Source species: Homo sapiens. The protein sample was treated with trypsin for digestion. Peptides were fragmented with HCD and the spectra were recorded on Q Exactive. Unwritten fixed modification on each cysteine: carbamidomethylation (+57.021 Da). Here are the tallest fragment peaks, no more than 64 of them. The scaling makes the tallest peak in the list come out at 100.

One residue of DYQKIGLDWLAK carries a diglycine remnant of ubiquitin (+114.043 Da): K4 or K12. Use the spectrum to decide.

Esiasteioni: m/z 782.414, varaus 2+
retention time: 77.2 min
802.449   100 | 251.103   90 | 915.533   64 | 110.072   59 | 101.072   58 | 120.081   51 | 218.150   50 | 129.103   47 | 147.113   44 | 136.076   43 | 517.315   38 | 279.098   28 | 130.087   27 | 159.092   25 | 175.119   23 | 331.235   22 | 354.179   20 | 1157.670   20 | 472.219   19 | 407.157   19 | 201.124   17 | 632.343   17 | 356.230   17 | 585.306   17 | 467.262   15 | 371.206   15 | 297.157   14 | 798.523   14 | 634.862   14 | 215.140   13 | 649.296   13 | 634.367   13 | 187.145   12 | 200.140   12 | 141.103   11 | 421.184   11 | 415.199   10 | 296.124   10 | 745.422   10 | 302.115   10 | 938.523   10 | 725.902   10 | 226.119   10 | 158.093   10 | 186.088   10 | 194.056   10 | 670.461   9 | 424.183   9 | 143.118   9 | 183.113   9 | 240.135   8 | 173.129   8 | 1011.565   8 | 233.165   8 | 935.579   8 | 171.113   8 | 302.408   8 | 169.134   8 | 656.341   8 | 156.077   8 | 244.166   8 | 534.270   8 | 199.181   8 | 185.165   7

Assigned site K4: DYQK[+114.0429]IGLDWLAK. Supporting ion data: y2 at 218.150, y7 at 802.449 and y8 at 915.533. Fit: K4, not K12.

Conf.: 99%
Fragment assignments: 147.113 is y1 +K; 218.150 is y2 +A; 331.235 is y3 +L; 517.315 is y4 +W; 632.343 is y5 +D; 745.422 is y6 +L; 802.449 is y7 +G; 915.533 is y8 +I; 1157.670 is y9 +K[+114.0429]; 279.098 is b2 +DY; 407.157 is b3 +Q; 649.296 is b4 +K[+114.0429]; 129.103 is y1-H2O; 130.087 is y1-NH3; 200.140 is y2-H2O; 201.124 is y2-NH3; 634.367 is y10-H2O^2+; 634.862 is y10-NH3^2+; 251.103 is a2; 143.118 is int IG-CO; 171.113 is int IG; 302.115 is int DW; 356.230 is int K[+114.0429]I; 371.206 is int QK[+114.0429]; 415.199 is int LDW; 472.219 is int GLDW; 534.270 is int YQK[+114.0429]; 101.072 is Q immonium; 136.076 is Y immonium; 159.092 is W immonium